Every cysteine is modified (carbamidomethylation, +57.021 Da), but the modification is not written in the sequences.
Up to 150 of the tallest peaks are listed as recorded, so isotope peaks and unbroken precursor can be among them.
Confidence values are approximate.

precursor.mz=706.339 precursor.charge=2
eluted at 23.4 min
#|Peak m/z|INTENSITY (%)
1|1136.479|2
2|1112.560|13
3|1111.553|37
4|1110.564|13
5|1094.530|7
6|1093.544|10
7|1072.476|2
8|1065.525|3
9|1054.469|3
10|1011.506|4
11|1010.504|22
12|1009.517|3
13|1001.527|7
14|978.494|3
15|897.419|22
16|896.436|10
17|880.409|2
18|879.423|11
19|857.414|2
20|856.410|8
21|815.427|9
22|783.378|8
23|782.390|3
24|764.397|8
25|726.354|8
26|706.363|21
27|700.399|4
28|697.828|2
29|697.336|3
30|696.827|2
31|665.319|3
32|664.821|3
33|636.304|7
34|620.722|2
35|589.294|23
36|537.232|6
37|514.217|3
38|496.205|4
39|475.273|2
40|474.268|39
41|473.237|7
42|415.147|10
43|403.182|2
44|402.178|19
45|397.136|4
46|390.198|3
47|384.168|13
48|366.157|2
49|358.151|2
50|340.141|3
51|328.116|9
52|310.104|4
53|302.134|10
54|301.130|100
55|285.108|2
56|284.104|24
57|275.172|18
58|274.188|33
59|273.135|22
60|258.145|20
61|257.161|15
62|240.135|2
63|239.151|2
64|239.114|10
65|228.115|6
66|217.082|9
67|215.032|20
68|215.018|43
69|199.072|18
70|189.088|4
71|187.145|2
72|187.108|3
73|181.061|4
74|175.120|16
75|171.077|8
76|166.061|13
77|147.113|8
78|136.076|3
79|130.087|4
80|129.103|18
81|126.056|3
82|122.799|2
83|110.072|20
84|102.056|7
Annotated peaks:
- 102.06: imm(E)
- 110.07: imm(H)
- 136.08: imm(Y)
- 175.12: y1
- 239.11: internal HT
- 257.16: y2-17
- 273.14: a2
- 274.19: y2
- 301.13: b2
- 302.13: b2 13C
- 384.17: b3-18
- 402.18: b3
- 403.18: b3 13C
- 474.27: y4
- 475.27: y4 13C
- 589.29: y5
- 697.34: p-18^2+
- 697.83: p-17^2+
- 726.35: y6
- 783.38: y7
- 897.42: y8
- 1010.50: y9
- 1011.51: y9 13C
- 1093.54: y10-18
- 1094.53: y10-17
- 1111.55: y10
- 1112.56: y10 13C
Likeliest peptide: YHTINGHN[+0.9840]AEVR
Confidence in the match: 0.99
Modifications: deamidation on N8
Chemical formula: C60H90N20O20
Theoretical neutral mass: 1410.6640 Da
Matched intensity: 53%
Cleavages seen: 9 of 11
Measured neutral mass: 1410.663 Da

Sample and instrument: The sample: material: SDS-PAGE gel band of immunoprecipitate; treatment: immunoprecipitation with monoclonal antibody; extract: antibody pull-down, in-gel digest. Protease: trypsin. Fragmentation by HCD.